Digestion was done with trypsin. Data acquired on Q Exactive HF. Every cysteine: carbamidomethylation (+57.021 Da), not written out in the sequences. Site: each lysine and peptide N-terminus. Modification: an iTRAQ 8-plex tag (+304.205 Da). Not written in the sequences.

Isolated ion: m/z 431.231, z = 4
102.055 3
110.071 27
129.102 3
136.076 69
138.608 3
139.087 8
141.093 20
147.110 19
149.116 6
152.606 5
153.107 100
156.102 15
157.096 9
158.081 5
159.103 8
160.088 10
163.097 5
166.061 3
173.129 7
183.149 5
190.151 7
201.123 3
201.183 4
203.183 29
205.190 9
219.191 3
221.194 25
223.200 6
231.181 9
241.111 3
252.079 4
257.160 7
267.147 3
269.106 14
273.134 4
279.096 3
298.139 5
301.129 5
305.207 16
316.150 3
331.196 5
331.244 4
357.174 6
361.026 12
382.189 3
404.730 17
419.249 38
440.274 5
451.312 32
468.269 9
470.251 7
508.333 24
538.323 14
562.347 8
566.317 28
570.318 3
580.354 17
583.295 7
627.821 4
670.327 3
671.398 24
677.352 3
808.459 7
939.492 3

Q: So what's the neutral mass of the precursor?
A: Result 1720.895 Da; calc: (m/z − 1.00728) × 4.

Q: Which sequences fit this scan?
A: YDSIMHYGK - 99%

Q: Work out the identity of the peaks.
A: 451.312 y1, 508.333 y2, 671.398 y3, 808.459 y4, 404.730 y4(2+), 939.492 y5, 470.251 y5(2+), 570.318 y7(2+), 627.821 y8(2+), 468.269 b1, 583.295 b2, 670.327 b3, 440.274 a1, 382.189 int(IMH), 110.071 imm H, 136.076 imm Y

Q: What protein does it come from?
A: Metalloendopeptidase (C7M84_016044, A0A423SP21), residues 73 to 81.